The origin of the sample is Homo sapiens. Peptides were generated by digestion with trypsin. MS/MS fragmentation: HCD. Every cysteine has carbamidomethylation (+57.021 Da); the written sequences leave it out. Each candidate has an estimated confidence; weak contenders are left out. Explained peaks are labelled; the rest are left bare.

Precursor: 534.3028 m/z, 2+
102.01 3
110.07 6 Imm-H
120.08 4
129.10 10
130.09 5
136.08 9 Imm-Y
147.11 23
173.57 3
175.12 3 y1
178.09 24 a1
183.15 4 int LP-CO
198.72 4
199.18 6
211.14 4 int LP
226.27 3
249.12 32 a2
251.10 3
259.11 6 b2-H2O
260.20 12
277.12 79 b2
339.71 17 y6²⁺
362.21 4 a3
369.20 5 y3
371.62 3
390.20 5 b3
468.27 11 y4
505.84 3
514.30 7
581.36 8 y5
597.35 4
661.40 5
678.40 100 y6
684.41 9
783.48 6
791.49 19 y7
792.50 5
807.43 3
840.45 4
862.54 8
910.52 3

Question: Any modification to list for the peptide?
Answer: Yes; acetylation on the N-terminus.

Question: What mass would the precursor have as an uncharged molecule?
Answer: From (m/z − 1.00728) × 2 we get 1066.591 Da.

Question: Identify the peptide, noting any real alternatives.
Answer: (+42.01)-YALPLVGHR
Posterior probability: 99%